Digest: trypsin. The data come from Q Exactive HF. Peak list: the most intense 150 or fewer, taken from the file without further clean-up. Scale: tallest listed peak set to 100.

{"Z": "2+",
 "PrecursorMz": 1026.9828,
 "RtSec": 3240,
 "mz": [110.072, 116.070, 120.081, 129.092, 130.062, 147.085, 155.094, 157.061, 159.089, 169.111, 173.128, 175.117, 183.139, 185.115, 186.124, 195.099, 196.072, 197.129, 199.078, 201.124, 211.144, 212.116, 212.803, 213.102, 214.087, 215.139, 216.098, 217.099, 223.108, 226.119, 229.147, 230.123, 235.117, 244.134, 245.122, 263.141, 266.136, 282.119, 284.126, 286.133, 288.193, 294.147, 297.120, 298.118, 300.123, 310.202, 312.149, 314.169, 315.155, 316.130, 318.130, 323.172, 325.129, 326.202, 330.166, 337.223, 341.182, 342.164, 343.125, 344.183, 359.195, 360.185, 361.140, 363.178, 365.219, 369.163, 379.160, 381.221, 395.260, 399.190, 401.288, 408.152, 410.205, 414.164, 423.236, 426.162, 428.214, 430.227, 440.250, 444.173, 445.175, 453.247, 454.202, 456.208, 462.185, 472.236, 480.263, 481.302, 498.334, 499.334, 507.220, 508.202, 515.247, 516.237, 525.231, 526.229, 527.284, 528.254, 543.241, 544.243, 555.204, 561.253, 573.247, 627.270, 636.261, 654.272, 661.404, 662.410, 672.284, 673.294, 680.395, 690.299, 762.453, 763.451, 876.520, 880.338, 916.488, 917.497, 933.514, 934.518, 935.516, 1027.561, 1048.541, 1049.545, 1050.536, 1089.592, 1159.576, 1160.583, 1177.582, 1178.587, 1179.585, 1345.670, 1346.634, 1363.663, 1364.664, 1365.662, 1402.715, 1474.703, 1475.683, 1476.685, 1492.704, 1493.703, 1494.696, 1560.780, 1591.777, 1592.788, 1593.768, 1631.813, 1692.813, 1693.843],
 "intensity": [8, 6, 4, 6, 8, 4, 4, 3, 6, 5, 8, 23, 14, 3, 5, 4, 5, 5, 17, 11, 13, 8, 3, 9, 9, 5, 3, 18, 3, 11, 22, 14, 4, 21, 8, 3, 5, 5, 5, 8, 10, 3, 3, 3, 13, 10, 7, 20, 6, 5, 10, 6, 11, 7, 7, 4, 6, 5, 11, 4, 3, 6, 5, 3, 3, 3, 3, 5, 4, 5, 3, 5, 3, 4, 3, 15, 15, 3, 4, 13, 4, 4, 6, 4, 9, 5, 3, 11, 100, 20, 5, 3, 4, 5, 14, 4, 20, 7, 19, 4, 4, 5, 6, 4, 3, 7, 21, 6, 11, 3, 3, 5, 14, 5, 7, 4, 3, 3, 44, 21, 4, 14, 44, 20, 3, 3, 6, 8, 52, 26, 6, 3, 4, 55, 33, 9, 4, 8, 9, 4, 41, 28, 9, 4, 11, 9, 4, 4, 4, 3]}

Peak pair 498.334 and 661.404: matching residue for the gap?
Peak-to-peak difference 163.070; matches tyrosine (Y), residue mass 163.063.

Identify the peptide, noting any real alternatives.
GSSETVEWEDGNTYPLLR (99%)

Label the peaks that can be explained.
159.089: imm W; 173.128: int. TV-28; 175.117: y1; 201.124: int. TV; 211.144: int. PL; 216.098: int. NT; 298.118: int. EW-18; 316.130: int. EW; 318.130: int. SET; 330.166: int. ETV; 343.125: b4-18; 361.140: b4; 379.160: int. NTY; 401.288: y3; 444.173: b5-18; 445.175: int. EWE; 462.185: b5; 498.334: y4; 499.334: y4+i; 543.241: b6-18; 544.243: int. VEWE; 561.253: b6; 661.404: y5; 662.410: y5+i; 672.284: b7-18; 690.299: b7; 762.453: y6; 763.451: y6+i; 916.488: y8-17; 917.497: y8-17+i; 933.514: y8; 934.518: y8+i; 935.516: y8+2i; 1048.541: y9; 1049.545: y9+i; 1159.576: y10-18; 1160.583: y10-18+i; 1177.582: y10; 1178.587: y10+i; 1179.585: y10+2i; 1345.670: y11-18; 1346.634: y11-17; 1363.663: y11; 1364.664: y11+i; 1365.662: y11+2i; 1474.703: y12-18; 1475.683: y12-17; 1476.685: y12-17+i; 1492.704: y12; 1493.703: y12+i; 1494.696: y12+2i; 1591.777: y13; 1592.788: y13+i; 1692.813: y14

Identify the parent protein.
Large ribosomal subunit protein bL31B (rpmE2, Q836E3, Enterococcus faecalis), residues 30 to 47.

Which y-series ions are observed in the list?
y1, y3, y4, y5, y6, y8, y9, y10, y11, y12, y13 and y14.

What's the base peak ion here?
Peak at m/z 498.334, assigned y4: the last 4 residues (PLLR), charge 1+.

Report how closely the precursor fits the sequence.
m/z calculated: 1026.9791. Resulting error: +3.6 ppm.